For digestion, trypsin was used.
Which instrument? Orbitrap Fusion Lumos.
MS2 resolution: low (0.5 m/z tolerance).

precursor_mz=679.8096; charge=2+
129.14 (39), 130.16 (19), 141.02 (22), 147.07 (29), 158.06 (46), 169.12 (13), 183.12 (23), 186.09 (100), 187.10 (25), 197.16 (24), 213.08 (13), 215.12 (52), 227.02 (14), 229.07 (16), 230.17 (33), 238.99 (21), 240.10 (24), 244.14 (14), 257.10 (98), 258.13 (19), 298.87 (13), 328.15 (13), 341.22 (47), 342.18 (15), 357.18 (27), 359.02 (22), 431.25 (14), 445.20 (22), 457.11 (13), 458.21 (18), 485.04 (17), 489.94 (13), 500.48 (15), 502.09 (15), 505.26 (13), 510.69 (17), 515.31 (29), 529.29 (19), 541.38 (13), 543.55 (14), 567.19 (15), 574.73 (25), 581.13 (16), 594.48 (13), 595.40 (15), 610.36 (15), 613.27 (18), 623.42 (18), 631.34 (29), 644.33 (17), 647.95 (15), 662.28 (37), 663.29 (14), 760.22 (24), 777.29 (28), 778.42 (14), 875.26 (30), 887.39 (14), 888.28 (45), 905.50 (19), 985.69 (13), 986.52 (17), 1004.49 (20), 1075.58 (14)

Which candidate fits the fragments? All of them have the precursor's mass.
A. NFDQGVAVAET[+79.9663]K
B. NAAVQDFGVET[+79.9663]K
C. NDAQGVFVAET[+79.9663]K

B
Tally of matched b and y ions: 4 for A, 9 for B and 5 for C.

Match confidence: confident, 99%
Assigned peaks: {"y1+": 147.07, "y3+": 457.11, "y5+": 613.27, "y6+": 760.22, "y7+": 875.26, "b2+": 186.09, "b3+": 257.10, "y1-H2O+": 129.14, "y2-H3PO4+": 230.17, "y4-H3PO4+": 458.21, "y5-H3PO4+": 515.31, "y6-H3PO4+": 662.28, "y7-H3PO4+": 777.29, "y9-H3PO4+": 1004.49, "y10-H3PO4+": 1075.58, "b2-NH3+": 169.12, "b3-H2O+": 238.99, "b3-NH3+": 240.10, "a2+": 158.06, "a3+": 229.07, "y2+ or a4+": 328.15, "y6-H3PO4+ 13C": 663.29, "y7-H3PO4+ 13C": 778.42}